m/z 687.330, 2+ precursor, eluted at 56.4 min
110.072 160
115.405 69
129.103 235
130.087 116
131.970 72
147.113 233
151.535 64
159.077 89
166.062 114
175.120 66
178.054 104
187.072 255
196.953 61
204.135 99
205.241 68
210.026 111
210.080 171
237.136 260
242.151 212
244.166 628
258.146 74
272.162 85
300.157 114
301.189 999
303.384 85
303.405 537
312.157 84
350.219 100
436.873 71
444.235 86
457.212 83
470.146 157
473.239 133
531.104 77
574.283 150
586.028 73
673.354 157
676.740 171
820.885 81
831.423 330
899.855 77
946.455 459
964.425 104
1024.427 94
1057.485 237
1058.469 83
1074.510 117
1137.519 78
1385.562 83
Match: GEIQDGTVTGDPGK - 0.90
PTMs: none
Formula: C56H92N16O24
Share of listed intensity explained: 50%
Cleavages seen: 10 of 13
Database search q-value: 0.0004
Assigned peaks: 129.103 y1-18, 130.087 y1-17, 147.113 y1, 159.077 a2, 187.072 b2, 204.135 y2, 242.151 int(IQ), 258.146 int(GTV), 272.162 a3, 300.157 b3, 301.189 y3, 473.239 y5, 574.283 y6, 673.354 y7, 831.423 y9, 946.455 y10, 1057.485 y11-17, 1074.510 y11

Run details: Sample from Drosophila melanogaster. The sample was digested using trypsin. Fragmentation: HCD.